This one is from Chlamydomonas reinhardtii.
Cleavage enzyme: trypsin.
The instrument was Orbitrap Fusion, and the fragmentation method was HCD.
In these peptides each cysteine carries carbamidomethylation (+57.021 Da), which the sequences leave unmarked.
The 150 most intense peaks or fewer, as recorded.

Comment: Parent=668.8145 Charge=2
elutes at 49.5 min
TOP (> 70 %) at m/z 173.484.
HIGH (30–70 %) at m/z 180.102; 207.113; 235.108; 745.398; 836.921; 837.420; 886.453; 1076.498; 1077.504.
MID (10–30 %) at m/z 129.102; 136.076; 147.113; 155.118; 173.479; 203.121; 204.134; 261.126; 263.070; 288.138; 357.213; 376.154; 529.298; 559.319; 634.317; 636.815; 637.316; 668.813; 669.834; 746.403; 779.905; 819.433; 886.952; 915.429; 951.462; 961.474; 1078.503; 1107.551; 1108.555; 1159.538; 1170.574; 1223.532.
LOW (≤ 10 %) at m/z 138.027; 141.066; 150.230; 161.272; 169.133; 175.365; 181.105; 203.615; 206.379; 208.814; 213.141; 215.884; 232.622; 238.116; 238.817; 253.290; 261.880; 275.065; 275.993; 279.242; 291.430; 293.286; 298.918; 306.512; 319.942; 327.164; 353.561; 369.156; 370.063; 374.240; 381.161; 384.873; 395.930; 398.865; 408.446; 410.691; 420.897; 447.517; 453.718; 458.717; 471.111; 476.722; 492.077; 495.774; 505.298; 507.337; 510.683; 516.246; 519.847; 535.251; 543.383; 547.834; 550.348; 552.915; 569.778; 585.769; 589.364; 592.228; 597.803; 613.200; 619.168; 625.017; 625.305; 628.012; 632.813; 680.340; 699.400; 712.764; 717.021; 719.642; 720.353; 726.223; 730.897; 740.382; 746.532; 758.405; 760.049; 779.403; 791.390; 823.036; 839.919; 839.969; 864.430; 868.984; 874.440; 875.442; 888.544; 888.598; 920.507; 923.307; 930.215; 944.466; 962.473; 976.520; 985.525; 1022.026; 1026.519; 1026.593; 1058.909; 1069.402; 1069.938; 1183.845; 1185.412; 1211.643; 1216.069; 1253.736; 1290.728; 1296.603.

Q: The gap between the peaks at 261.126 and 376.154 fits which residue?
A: Here the gap is 115.028, a match for aspartate (D) with its residue mass of 115.027.

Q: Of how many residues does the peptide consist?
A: Residue count: 11.

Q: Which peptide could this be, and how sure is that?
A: IM(ox)DSEWGQQVK [high]

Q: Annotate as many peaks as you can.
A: 147.113: y1 | 374.240: y3 | 559.319: y5 | 745.398: y6 | 874.440: y7 | 961.474: y8 | 1076.498: y9 | 1223.532: y10 | 261.126: b2 | 376.154: b3 | 592.228: b5 | 129.102: y1-18 | 357.213: y3-17 | 1159.538: y10-64 | 636.815: p-64^2+ | 668.813: p^2+ | 637.316: p-64^2+ M+1 | 746.403: y6 M+1 | 875.442: y7 M+1 | 962.473: y8 M+1 | 1077.504: y9 M+1 | 1078.503: y9 M+2

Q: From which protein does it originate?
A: indole-3-glycerol-phosphate synthase (CHLRE_13g602350v5, A0A2K3D197), residues 280 to 290.